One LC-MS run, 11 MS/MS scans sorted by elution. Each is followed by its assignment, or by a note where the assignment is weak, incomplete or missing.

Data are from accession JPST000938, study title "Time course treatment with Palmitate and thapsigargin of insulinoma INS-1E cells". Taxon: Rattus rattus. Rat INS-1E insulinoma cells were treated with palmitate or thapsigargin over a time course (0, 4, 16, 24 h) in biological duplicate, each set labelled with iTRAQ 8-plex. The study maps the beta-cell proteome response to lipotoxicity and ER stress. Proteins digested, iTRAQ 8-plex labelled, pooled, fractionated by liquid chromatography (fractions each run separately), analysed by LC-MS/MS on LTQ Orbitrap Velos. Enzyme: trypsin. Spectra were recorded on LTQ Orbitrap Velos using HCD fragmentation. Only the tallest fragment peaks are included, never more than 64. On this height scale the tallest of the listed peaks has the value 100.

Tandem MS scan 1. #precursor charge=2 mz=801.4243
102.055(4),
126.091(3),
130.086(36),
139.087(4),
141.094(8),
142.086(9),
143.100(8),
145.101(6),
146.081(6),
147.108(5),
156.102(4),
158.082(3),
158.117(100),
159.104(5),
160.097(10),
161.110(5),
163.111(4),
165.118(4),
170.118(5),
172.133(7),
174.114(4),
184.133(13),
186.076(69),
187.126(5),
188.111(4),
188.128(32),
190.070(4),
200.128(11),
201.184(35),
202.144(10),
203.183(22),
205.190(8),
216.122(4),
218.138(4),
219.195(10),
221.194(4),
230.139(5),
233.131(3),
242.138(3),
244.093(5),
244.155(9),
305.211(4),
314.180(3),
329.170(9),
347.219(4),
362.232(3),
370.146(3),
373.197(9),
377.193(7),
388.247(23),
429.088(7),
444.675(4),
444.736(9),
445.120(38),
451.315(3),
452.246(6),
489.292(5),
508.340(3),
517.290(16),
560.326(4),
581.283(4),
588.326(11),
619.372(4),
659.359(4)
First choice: not identified
Measured neutral mass: 1600.834 Da

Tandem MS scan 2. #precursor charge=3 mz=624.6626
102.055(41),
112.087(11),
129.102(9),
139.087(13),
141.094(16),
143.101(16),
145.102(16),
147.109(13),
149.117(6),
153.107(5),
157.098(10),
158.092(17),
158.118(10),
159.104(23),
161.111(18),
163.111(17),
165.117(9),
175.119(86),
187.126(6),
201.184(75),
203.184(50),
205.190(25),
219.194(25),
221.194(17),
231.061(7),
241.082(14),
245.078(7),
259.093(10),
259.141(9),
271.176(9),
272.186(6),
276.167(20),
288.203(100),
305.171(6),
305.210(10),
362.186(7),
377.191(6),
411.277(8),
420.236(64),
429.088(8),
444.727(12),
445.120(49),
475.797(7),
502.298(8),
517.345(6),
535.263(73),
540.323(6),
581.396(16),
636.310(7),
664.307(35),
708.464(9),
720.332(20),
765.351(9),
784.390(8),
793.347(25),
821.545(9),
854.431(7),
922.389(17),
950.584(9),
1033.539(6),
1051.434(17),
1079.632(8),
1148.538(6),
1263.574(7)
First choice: [iTRAQ8plex]-DDEEEELK[iTRAQ8plex]TR
How sure: 0.99
Alternative assignments: n/a
Theoretical neutral mass: 1870.9734 Da; Precursor error: -3.9 ppm; Backbone bonds with an ion: 9 of 9; Measured neutral mass: 1870.966 Da
Fragment annotation:
175.119: y1
535.263: b2
420.236: b1
102.055: imm(E)
664.307: b3
793.347: b4
276.167: y2
158.092: y1-NH3
1051.434: b6
922.389: b5
112.087: imm(R-NH3)
305.210: cleaved tag
708.464: y3
821.545: y4
765.351: a4
259.141: y2-NH3
950.584: y5
1079.632: y6
411.277: y4++
475.797: y5++
636.310: a3
540.323: y6++

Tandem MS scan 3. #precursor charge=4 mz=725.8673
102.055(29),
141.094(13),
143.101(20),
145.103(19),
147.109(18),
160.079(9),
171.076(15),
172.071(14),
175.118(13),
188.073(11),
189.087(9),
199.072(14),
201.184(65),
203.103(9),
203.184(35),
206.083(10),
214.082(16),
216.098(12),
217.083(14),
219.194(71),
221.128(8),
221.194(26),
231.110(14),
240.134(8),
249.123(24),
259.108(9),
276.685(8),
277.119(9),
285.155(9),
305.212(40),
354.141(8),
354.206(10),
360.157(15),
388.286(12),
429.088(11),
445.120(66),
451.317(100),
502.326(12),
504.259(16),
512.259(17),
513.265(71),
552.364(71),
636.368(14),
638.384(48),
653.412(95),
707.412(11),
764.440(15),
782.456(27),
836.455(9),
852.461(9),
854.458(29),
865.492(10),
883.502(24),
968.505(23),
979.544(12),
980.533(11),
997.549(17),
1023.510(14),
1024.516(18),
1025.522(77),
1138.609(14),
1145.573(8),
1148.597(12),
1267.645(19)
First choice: not identified
Measured neutral mass: 2899.440 Da

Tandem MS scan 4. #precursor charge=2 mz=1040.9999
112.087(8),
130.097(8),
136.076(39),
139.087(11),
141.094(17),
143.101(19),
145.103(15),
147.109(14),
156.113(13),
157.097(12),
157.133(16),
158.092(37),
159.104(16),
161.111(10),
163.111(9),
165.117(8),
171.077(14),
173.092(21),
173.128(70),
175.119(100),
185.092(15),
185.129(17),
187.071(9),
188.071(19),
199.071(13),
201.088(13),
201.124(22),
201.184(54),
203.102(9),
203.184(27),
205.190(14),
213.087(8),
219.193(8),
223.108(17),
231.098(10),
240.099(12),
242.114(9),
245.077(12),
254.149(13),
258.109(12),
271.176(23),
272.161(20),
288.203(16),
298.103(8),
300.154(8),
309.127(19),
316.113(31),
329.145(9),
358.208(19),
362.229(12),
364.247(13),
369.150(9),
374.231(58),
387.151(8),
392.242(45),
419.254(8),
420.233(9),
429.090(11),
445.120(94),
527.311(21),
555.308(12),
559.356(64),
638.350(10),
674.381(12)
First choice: [iTRAQ8plex]-SYM[Oxidation]TESSTAEDALSIR
How sure: 0.90
Alternative assignments: n/a
Theoretical neutral mass: 2079.9937 Da; Precursor error: -4.1 ppm; Backbone bonds with an ion: 6 of 15; Measured neutral mass: 2079.985 Da
Fragment annotation:
175.119: y1
559.356: y5
392.242: b1
136.076: imm(Y)
158.092: y1-NH3
316.113: internal AED
271.176: y2-NH3
527.311: a2
272.161: internal ALS
358.208: y3-NH3
288.203: y2
364.247: a1
254.149: internal ALS-H2O
555.308: b2
674.381: y6
638.350: b3-CH4SO
387.151: internal AEDA
112.087: imm(R-NH3)
298.103: internal AED-H2O
300.154: internal DAL

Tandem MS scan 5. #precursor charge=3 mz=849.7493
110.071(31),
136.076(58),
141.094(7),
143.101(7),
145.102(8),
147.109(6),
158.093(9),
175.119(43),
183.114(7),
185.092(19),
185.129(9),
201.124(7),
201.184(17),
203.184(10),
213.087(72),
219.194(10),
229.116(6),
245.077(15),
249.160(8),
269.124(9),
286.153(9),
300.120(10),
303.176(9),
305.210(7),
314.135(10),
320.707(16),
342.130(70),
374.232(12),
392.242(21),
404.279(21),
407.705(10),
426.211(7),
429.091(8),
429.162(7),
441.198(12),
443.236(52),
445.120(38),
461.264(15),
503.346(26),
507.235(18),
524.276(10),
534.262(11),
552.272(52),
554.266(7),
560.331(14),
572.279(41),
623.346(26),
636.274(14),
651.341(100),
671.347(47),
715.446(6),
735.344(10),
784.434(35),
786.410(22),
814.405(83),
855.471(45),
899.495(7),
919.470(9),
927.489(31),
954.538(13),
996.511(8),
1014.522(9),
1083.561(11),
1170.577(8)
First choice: [iTRAQ8plex]-SC[Carbamidomethyl]VYISSSPDEVALVEGM[Oxidation]QR
How sure: 0.99
Alternative assignments: n/a
Theoretical neutral mass: 2546.2299 Da; Precursor error: -1.5 ppm; Backbone bonds with an ion: 12 of 19; Measured neutral mass: 2546.226 Da
Fragment annotation:
651.341: b3
814.405: b4
213.087: internal PD
342.130: internal PDE
136.076: imm(Y)
443.236: y4-CH4SO
552.272: b2
671.347: y6-CH4SO
855.471: y8-CH4SO
175.119: y1
572.279: y5-CH4SO
784.434: y7-CH4SO
927.489: b5
623.346: a3
786.410: a4
392.242: b1
185.092: internal SP
507.235: y4
245.077: internal DE
636.274: y5
954.538: y9-CH4SO
441.198: internal PDEV
534.262: b2-H2O
524.276: a2
300.120: internal SPD
735.344: y6
1014.522: b6
158.093: y1-NH3
919.470: y8
286.153: y2-NH3
303.176: y2
185.129: internal AL
1170.577: b8-H2O
996.511: b6-H2O
201.124: internal IS
429.162: internal SPDE
183.114: internal IS-H2O
305.210: cleaved tag
899.495: a5
229.116: internal EV

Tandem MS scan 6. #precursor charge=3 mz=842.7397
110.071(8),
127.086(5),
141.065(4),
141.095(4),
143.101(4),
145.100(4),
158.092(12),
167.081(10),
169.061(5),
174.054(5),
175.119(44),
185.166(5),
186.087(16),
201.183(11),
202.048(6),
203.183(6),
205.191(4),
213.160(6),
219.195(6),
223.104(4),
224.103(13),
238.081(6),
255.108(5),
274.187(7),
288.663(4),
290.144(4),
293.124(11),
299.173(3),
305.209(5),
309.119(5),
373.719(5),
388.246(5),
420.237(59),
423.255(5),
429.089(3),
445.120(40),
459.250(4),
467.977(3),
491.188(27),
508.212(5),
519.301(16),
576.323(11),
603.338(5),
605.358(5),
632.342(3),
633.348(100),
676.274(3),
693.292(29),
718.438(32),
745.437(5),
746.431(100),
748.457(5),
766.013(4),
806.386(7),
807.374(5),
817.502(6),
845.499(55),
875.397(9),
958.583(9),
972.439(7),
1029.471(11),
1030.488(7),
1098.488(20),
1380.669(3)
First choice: no peptide assigned
Measured neutral mass: 2525.197 Da

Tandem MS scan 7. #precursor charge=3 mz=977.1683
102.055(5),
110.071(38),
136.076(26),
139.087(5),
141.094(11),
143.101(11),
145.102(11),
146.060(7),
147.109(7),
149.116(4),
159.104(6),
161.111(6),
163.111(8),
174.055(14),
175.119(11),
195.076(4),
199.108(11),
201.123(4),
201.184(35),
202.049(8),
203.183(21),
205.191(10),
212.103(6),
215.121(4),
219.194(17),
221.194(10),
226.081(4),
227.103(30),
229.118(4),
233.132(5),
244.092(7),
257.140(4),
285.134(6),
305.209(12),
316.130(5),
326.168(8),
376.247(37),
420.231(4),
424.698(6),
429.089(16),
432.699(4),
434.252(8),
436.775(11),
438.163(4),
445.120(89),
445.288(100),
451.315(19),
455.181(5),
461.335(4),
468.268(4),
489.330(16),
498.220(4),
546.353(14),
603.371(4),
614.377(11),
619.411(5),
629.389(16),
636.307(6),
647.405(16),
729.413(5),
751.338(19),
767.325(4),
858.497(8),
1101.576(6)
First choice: none found
Measured neutral mass: 2928.483 Da

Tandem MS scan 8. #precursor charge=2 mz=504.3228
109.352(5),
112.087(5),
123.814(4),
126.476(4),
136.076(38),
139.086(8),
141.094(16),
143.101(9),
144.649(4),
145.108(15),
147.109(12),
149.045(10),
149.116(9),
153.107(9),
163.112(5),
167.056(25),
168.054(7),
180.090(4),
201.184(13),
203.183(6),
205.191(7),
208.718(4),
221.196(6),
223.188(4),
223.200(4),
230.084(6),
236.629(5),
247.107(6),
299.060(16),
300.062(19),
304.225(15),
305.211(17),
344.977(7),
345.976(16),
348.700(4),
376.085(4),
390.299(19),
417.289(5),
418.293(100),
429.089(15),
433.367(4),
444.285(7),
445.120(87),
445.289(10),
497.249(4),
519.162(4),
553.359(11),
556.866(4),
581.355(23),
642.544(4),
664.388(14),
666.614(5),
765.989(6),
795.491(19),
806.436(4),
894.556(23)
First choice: unidentified
Measured neutral mass: 1006.631 Da

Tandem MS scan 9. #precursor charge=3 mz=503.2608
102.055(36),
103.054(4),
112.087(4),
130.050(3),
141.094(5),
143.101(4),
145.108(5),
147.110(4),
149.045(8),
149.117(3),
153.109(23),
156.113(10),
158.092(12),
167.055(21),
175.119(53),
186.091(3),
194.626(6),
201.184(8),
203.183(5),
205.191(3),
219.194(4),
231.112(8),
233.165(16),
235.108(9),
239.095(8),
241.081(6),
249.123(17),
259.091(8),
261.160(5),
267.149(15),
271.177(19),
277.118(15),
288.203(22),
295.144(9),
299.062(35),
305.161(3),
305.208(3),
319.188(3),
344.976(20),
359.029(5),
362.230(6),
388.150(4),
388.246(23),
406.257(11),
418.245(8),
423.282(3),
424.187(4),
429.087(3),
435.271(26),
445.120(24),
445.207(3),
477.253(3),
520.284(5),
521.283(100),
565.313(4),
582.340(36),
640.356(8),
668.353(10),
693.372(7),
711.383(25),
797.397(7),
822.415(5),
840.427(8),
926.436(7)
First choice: [iTRAQ8plex]-TDFEEFFLR
How sure: 0.99
Alternative assignments: n/a
Theoretical neutral mass: 1506.7661 Da; Precursor error: -3.7 ppm; Backbone bonds with an ion: 8 of 8; Measured neutral mass: 1506.761 Da
Fragment annotation:
521.283: b2
175.119: y1
102.055: imm(E)
582.340: y4
435.271: y3
711.383: y5
288.203: y2
271.177: y2-NH3
249.123: internal FE-CO
233.165: internal FL-CO
277.118: internal FE
267.149: internal FF-CO
158.092: y1-NH3
406.257: b1
668.353: b3
295.144: internal FF
640.356: a3
418.245: y3-NH3
840.427: y6
259.091: internal EE
693.372: y5-H2O
797.397: b4
926.436: b5
241.081: internal EE-H2O
261.160: internal FL
822.415: y6-H2O
112.087: imm(R-NH3)
424.187: internal EFF
565.313: y4-NH3
305.208: cleaved tag

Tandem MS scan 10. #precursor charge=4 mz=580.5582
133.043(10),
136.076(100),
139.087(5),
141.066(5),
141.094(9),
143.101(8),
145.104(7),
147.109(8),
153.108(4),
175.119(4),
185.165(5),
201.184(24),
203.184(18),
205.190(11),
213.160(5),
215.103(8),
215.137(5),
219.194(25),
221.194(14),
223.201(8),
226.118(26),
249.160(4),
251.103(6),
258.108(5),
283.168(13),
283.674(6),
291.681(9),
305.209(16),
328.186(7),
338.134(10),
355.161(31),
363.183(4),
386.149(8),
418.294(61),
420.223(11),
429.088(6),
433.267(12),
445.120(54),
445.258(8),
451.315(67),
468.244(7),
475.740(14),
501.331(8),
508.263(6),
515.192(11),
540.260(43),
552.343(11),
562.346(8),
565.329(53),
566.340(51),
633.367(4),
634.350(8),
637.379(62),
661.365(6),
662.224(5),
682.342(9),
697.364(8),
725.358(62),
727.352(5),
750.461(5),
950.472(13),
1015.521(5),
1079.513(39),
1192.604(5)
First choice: [iTRAQ8plex]-LM[Oxidation]C[Carbamidomethyl]PQEIVDYIADK[iTRAQ8plex]
How sure: 0.99
Alternative assignments: n/a
Theoretical neutral mass: 2318.2112 Da; Precursor error: -3.2 ppm; Backbone bonds with an ion: 9 of 13; Measured neutral mass: 2318.204 Da
Fragment annotation:
136.076: imm(Y)
451.315: y1
637.379: y3
725.358: b3
418.294: b1
565.329: b2
566.340: y2
1079.513: b6
355.161: internal PQE
226.118: internal PQ
305.209: cleaved tag
950.472: b5
515.192: internal C[Carbamidomethyl]PQE
133.043: imm(C(cam))
682.342: internal PQEIVD
501.331: b2-CH4SO
386.149: internal C[Carbamidomethyl]PQ
697.364: a3
215.103: internal VD
328.186: internal IVD
468.244: internal PQEI
661.365: b3-CH4SO
283.674: y2++
750.461: y4
258.108: internal QE
185.165: internal IV-CO
213.160: internal IV
1015.521: b6-CH4SO

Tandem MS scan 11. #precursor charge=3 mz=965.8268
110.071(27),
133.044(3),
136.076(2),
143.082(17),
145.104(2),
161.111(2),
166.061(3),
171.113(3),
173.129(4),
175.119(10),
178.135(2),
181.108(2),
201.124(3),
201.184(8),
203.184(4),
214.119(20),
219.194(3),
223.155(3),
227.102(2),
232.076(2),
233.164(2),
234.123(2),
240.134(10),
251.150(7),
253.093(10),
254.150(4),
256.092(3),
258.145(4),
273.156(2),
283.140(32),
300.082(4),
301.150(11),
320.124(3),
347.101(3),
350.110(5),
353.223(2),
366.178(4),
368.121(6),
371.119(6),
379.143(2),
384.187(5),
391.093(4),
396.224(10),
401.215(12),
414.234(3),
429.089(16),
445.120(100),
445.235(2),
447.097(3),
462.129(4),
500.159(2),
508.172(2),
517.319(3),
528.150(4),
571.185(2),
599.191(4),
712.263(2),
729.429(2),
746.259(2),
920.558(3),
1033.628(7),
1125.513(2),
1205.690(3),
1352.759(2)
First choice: none found
Measured neutral mass: 2894.459 Da